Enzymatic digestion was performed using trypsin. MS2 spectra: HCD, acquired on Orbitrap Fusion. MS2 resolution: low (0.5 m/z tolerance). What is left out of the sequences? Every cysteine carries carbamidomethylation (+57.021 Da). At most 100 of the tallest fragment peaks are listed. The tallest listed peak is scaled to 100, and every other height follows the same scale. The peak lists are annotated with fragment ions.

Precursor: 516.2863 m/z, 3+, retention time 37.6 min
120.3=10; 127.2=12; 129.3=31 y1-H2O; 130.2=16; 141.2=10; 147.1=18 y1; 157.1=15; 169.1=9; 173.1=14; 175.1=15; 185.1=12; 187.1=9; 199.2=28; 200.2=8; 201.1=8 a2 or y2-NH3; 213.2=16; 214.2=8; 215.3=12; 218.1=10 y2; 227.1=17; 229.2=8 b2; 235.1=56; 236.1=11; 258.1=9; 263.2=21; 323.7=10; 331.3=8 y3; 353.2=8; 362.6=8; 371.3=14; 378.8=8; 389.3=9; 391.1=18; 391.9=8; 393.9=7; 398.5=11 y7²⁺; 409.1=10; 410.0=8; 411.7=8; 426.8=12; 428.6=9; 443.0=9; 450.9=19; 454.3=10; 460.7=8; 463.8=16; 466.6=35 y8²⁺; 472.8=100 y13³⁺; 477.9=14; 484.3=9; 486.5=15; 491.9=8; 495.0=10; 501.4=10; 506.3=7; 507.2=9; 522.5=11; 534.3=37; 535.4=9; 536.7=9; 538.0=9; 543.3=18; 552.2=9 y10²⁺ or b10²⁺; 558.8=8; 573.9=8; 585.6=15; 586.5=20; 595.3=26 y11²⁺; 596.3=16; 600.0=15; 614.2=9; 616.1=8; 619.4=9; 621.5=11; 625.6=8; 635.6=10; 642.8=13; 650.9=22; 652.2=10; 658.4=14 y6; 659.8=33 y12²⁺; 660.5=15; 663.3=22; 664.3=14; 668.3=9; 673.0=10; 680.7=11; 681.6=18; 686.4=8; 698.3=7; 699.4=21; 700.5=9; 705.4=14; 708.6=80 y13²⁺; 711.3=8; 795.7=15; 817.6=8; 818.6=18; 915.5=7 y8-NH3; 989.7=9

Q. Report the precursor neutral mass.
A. 1545.837 Da, i.e. (m/z − 1.00728) × 3.

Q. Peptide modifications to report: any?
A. No, nothing to report.

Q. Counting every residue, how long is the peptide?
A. 14 residues in total.

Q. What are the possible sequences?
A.
  MPESLGHHTILLAK (near certain)

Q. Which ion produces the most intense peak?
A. That peak, m/z 472.8, is y13³⁺: the last 13 residues (PESLGHHTILLAK), charge 3+.